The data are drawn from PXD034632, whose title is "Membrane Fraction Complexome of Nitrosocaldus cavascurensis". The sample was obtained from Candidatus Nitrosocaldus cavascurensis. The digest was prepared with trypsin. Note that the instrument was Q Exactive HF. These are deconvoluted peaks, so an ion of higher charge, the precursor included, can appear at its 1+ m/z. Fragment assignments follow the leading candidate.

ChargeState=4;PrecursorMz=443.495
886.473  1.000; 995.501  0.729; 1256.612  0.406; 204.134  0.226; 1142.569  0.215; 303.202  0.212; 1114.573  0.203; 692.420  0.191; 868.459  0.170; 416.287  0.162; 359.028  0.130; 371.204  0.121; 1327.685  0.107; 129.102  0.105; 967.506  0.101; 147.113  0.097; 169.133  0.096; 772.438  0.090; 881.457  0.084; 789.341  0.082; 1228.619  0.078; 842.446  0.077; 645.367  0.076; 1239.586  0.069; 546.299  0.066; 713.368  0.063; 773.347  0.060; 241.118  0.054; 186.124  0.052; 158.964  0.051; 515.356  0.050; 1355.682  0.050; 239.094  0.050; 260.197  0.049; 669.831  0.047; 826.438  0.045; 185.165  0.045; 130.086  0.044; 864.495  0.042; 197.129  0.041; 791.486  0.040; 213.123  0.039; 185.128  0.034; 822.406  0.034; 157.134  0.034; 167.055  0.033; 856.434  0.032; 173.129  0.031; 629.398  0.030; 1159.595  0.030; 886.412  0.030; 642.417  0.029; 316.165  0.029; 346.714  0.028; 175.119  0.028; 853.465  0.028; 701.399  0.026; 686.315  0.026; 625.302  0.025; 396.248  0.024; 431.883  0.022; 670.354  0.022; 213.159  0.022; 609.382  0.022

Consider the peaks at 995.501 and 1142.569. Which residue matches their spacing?
Delta = 147.068; match: phenylalanine (F) (residue mass 147.068).

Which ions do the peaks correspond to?
147.11  y1
204.13  y2
303.20  y3
416.29  y4
515.36  y5
629.40  y6
371.20  b3
713.37  b6
881.46  b8
995.50  b9
1142.57  b10
1256.61  b11
1355.68  b12
129.10  y1-H2O
130.09  y1-NH3
186.12  y2-H2O
1239.59  b11-NH3
669.83  b12-NH3++
853.47  a8
967.51  a9
1114.57  a10
1228.62  a11
1327.69  a12
185.17  internal-VL-CO
213.16  internal-VL

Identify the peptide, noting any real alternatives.
RVDGERPANFNVLVGK (confident, 99%)

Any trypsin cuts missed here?
1 skipped, after R1.

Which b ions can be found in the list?
b3, b6, b8, b9, b10, b11 and b12.